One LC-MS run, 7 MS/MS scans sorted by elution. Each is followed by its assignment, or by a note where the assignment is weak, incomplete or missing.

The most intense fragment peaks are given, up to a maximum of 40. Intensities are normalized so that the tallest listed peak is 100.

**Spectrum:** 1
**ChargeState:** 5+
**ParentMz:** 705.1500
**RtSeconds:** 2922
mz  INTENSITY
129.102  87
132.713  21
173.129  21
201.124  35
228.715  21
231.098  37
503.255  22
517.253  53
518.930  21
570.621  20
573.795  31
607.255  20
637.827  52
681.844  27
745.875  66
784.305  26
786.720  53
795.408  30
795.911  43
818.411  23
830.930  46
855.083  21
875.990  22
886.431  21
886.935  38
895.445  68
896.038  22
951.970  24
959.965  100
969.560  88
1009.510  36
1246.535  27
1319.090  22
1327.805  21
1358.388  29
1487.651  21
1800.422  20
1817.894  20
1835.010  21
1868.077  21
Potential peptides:
1) KKM(+15.99)DADLSQLQTEVEEAVQEC(+57.02)RNAEEKAKK | 90%
Species: Homo sapiens
Peaks accounted for: {"129.102": "b2^2+", "173.129": "int(LS-28)", "201.124": "int(LS)", "231.098": "int(TE)", "517.253": "b9^2+", "573.795": "b10^2+", "637.827": "b11^2+", "681.844": "y11^2+", "745.875": "y12^2+", "795.408": "y13^2+", "795.911": "y13^2+ 13C", "818.411": "b7", "830.930": "y14^2+", "886.431": "y15-18^2+", "886.935": "y15-17^2+", "895.445": "y15^2+", "959.965": "y16^2+", "1009.510": "y17^2+"}

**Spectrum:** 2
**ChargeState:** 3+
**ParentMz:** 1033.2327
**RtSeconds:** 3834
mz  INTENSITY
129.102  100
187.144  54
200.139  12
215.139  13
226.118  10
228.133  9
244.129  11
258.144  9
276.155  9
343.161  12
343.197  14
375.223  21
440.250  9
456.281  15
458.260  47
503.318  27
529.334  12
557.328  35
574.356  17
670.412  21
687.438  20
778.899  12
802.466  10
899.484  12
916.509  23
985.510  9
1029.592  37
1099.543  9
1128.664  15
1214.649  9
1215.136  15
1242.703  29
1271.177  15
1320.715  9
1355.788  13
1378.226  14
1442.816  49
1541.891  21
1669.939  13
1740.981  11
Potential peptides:
1) TLKDVLNDSENKAQVSLNVLNDLAKVEK | 99%
Species: Homo sapiens
Peaks accounted for: {"129.102": "y1-18", "187.144": "a2", "200.139": "int(KA)", "215.139": "b2", "228.133": "int(LN)", "244.129": "int(KD)", "258.144": "y2-18", "276.155": "y2", "343.161": "int(LND)", "343.197": "int(KDV)", "375.223": "y3", "440.250": "b4-18", "456.281": "int(LKDV)", "458.260": "b4", "503.318": "y4", "529.334": "a5", "557.328": "b5", "574.356": "y5", "670.412": "b6", "687.438": "y6", "778.899": "b14^2+", "802.466": "y7", "899.484": "b8", "916.509": "y8", "985.510": "b18^2+", "1029.592": "y9", "1128.664": "y10", "1242.703": "y11", "1271.177": "y23^2+", "1320.715": "y24^2+", "1355.788": "y12", "1378.226": "y25^2+", "1442.816": "y13", "1541.891": "y14", "1669.939": "y15", "1740.981": "y16"}

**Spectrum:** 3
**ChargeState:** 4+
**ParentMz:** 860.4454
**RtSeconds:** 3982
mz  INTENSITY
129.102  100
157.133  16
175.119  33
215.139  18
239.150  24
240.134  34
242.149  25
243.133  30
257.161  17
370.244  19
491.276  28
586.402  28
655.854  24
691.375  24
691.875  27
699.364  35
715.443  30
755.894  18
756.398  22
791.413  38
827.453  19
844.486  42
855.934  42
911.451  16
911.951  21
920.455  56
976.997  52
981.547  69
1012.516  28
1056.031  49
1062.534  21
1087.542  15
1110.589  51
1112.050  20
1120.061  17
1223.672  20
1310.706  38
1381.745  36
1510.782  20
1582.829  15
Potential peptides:
1) KQLEAEKMELQSALEEAEASLEHEEGKILR | 99%
Species: Homo sapiens
Peaks accounted for: {"175.119": "y1", "215.139": "int(LE-28)", "239.150": "y6^3+", "240.134": "b2-17", "242.149": "int(QL)", "243.133": "int(LE)", "257.161": "b2", "370.244": "b3", "491.276": "y8^2+", "586.402": "y5", "655.854": "y11^2+", "691.375": "y12^2+", "691.875": "y12^2+ 13C", "699.364": "b6", "715.443": "y6", "755.894": "y13^2+", "756.398": "y13^2+ 13C", "791.413": "y14^2+", "827.453": "b7", "844.486": "y7", "855.934": "y15^2+", "911.451": "y16-18^2+", "911.951": "y16-18^2+ 13C", "920.455": "y16^2+", "976.997": "y17^2+", "981.547": "y8", "1012.516": "y18^2+", "1056.031": "y19^2+", "1087.542": "b9", "1110.589": "y9", "1120.061": "y20^2+", "1223.672": "y10", "1310.706": "y11", "1381.745": "y12", "1510.782": "y13"}

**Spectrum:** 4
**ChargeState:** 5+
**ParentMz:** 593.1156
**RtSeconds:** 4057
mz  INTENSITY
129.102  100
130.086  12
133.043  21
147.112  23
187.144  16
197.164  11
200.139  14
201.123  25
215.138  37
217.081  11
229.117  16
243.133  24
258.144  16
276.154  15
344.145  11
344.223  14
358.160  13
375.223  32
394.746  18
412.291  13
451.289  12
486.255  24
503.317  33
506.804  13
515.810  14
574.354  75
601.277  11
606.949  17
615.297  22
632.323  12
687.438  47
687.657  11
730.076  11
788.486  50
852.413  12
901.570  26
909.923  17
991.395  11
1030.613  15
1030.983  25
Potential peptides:
1) KLEDEC(+57.02)SELKKDIDDLELTLAKVEK | 99%
Peaks accounted for: {"129.102": "y1-18", "130.086": "y1-17", "133.043": "C(cam) immonium", "147.112": "y1", "187.144": "int(LT-28)", "200.139": "int(AK)", "201.123": "int(DI-28)", "215.138": "int(LT)", "217.081": "int(SE)", "229.117": "int(DI)", "243.133": "int(LE)", "258.144": "y2-18", "276.154": "y2", "344.145": "int(DID)", "344.223": "y6^2+", "358.160": "int(LED)", "375.223": "y3", "394.746": "y7^2+", "412.291": "int(LAKV)", "451.289": "y8^2+", "486.255": "b4", "503.317": "y4", "506.804": "y9-18^2+", "515.810": "y9^2+", "574.354": "y5", "606.949": "b15^3+", "615.297": "b5", "687.438": "y6", "687.657": "b17^3+", "788.486": "y7", "852.413": "b14^2+", "901.570": "y8", "909.923": "b15^2+", "991.395": "b8", "1030.613": "y9", "1030.983": "b17^2+"}

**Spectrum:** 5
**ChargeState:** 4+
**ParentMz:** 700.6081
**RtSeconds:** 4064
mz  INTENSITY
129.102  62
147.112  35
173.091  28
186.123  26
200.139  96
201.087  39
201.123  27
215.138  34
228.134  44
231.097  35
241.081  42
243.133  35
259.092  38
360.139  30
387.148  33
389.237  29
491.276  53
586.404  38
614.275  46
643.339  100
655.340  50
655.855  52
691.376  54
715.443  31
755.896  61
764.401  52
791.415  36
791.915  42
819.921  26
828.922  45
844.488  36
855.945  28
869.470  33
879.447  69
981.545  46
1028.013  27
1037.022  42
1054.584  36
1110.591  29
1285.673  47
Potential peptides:
1) NLQEEISDLTEQ(+0.98)LGSSGKTIHELEK | 99%
Species: Homo sapiens
Peaks accounted for: {"129.102": "y1-18", "147.112": "y1", "186.123": "int(GK)", "200.139": "a2", "201.123": "int(IS)", "215.138": "int(LT)", "228.134": "b2", "231.097": "int(TE)", "241.081": "int(EE-18)", "243.133": "int(EI)", "259.092": "int(EE)", "360.139": "int(TEQ(+0.98))", "387.148": "int(QEE)", "389.237": "y3", "614.275": "b5", "643.339": "y12^2+", "655.340": "y5", "755.896": "y14-17^2+", "764.401": "y14^2+", "819.921": "y15-18^2+", "828.922": "y15^2+", "869.470": "y7", "879.447": "y16^2+", "1028.013": "y19-18^2+", "1037.022": "y19^2+", "1054.584": "y9", "1285.673": "y12"}

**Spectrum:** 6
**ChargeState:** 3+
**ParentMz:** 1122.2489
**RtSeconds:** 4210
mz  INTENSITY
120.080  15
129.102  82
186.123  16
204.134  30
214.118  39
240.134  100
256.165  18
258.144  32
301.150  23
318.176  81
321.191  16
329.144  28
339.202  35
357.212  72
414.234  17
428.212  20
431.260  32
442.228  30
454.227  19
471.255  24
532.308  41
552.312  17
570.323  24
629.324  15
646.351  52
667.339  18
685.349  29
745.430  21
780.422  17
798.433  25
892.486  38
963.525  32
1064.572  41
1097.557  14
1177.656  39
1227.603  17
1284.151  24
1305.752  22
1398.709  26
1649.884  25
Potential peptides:
1) EKVNVDIINFGEEEVNTEKLTAFVNTLNGK | 99%
Peaks accounted for: {"120.080": "F immonium", "129.102": "y1-18", "186.123": "y2-18", "204.134": "y2", "214.118": "int(VN)", "240.134": "b2-18", "258.144": "b2", "301.150": "y3-17", "318.176": "y3", "329.144": "int(NVD)", "339.202": "b3-18", "357.212": "b3", "414.234": "y4-17", "428.212": "int(VNVD)", "431.260": "y4", "442.228": "int(NVDI)", "454.227": "b4-17", "471.255": "b4", "532.308": "y5", "552.312": "b5-18", "570.323": "b5", "629.324": "y6-17", "646.351": "y6", "667.339": "b6-18", "685.349": "b6", "780.422": "b7-18", "798.433": "b7", "892.486": "y8", "963.525": "y9", "1064.572": "y10", "1177.656": "y11", "1227.603": "y22^2+", "1284.151": "y23^2+", "1305.752": "y12", "1649.884": "y15"}

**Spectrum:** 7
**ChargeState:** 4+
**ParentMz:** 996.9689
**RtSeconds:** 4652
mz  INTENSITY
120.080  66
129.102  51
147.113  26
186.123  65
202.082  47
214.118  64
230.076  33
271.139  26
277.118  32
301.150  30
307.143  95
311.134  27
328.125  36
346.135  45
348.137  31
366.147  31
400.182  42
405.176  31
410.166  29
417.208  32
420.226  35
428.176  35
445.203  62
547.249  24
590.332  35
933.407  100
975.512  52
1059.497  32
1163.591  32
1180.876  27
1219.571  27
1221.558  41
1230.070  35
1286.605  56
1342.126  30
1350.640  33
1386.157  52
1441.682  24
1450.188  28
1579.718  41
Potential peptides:
1) GSSNVFSMFEQAQIQEFKEAFSC(+57.02)IDQ(+0.98)NRDGIIC(+57.02)K | 70%
2) GSSNVFSMFEQAQIQEFKEAFSC(+57.02)IDQN(+0.98)RDGIIC(+57.02)K | 15%
Localization is not certain.
Species: Homo sapiens
Peaks accounted for, taking the likeliest candidate: {"120.080": "F immonium", "129.102": "y1-18", "147.113": "y1", "186.123": "int(NV-28)", "202.082": "int(SN)", "214.118": "int(NV)", "277.118": "int(FE)", "301.150": "int(SNV)", "307.143": "y2", "328.125": "b4-18", "346.135": "b4", "348.137": "int(FSM-18)", "366.147": "int(FSM)", "405.176": "int(FEQ)", "417.208": "a5", "420.226": "y3", "428.176": "b5-17", "445.203": "b5", "590.332": "y5", "1180.876": "y29^3+", "1219.571": "y10", "1221.558": "y20-17^2+", "1230.070": "y20^2+", "1286.605": "y21^2+", "1342.126": "y22-17^2+", "1350.640": "y22^2+", "1386.157": "y23^2+", "1441.682": "y24-17^2+", "1450.188": "y24^2+", "1579.718": "y13"}

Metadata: Taxonomy: Homo sapiens. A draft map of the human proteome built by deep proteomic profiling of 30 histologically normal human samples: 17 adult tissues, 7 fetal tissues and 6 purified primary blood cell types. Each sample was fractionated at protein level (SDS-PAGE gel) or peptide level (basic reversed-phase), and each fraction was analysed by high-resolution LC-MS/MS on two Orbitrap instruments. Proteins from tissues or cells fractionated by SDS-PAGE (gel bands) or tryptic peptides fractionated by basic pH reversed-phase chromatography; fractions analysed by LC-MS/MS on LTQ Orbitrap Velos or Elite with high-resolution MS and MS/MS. The sample: clinical group: histologically normal; time: fetal; material: heart; extract: basic reversed-phase peptide fractionation; method: basic reversed-phase fractionation, LTQ Orbitrap Elite; fraction: 25. Protease: trypsin. Fragmentation type: HCD.